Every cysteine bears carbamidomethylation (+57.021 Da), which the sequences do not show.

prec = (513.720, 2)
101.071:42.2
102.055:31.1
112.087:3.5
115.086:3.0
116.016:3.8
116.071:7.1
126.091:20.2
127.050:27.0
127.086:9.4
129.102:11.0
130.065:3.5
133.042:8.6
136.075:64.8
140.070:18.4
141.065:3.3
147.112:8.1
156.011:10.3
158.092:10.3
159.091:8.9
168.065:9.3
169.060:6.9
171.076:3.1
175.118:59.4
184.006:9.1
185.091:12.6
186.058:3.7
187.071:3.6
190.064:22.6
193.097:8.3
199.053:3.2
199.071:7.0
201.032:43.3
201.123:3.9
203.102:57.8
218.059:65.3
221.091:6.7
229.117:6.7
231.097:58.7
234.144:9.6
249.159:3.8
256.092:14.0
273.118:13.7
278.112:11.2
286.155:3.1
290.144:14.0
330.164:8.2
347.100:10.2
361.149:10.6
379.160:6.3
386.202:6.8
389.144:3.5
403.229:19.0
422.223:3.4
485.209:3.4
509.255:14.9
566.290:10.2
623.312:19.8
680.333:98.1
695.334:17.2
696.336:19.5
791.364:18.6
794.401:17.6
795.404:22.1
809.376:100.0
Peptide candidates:
  GCEGGYLDR: near certain, 99%
Molecular formula: C41H63N13O16S | Matched intensity: 54% | Backbone bonds with an ion: 8 of 8 | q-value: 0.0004 | Order taken from the database: none
Peaks accounted for: y1 at 175.118, y2 at 290.144, y3 at 403.229, y4 at 566.290, y5 at 623.312, y6 at 680.333, y7 at 809.376, y8 2+ at 485.209, b2 at 218.059, b3 at 347.100, y1-NH3 at 158.092, y2-NH3 at 273.118, y3-NH3 at 386.202, y7-H2O at 791.364, a2 at 190.064, int(EG-H2O) at 169.060, int(EG) at 187.071, int(GY-CO) at 193.097, int(LD-CO) at 201.123, int(GY) at 221.091, int(LD) at 229.117, int(GGY) at 278.112, imm. E at 102.055, imm. R-NH3 at 112.087, imm. C(cam) at 133.042, imm. Y at 136.075
Likely interfering peptide: TEVWSSTSK (2+, m/z 512.75): y1 at 147.112, b2 at 231.097, y2 at 234.144, b3 at 330.164, y4 at 422.223, y5 at 509.255, y6 at 695.334, y7 at 794.401

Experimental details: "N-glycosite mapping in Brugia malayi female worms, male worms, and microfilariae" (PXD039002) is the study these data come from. Organism of origin: Brugia malayi. Recorded for this sample: material: whole worms; time: adult female; treatment: PNGase F deglycosylation in 18O water; extract: total tryptic peptides (no enrichment). Digested with trypsin. The peptide ions were fragmented by HCD; the mass spectrometer was Q Exactive.